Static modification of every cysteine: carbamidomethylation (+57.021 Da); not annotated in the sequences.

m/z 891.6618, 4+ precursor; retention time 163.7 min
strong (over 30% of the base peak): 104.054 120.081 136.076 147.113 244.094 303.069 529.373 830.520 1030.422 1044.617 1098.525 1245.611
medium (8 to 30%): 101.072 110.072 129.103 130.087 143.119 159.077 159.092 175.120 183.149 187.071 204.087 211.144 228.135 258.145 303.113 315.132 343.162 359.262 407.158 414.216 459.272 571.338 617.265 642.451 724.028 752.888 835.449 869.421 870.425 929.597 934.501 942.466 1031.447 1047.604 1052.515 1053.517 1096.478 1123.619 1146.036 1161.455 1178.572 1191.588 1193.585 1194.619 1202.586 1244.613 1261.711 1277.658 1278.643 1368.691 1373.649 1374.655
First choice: GTGCEPEEAVMIGDDCRDDVGGAQDVGMLGILVK (90%)
Mods: only the fixed ones | Elemental formula: C145H239N41O55S4 | Calculated mass: 3562.6048 Da | Precursor error: +3.7 ppm | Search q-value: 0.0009 | Precursor neutral mass: 3562.618 Da | Order not fixed by the main ion series: G1-T2, G3-V10, I12-Q24, G27-M28, G30-I31, L32-V33
Explained peaks:
101.072  imm(Q)
104.054  imm(M)
129.103  y1-H2O
130.087  y1-NH3
147.113  y1
159.077  b2
315.132  internal AQD
343.162  internal QDV
359.262  y3
529.373  y5
642.451  y6
830.520  y8
929.597  y9
1030.422  b10
1044.617  y10
1161.455  b11
1193.585  y23-NH3++

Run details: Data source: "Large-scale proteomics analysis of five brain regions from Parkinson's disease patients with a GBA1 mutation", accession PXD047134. This sample is of Homo sapiens origin. Tissue lysed in 5% SDS, S-Trap digestion with trypsin, nanoUPLC C18 (T3 HSS) 150 min gradient, Q Exactive HFX, data-dependent acquisition Top20. Experimental condition: material: brain tissue; clinical group: idiopathic Parkinson's disease. Protein digestion was performed with trypsin. Fragmentation method: HCD.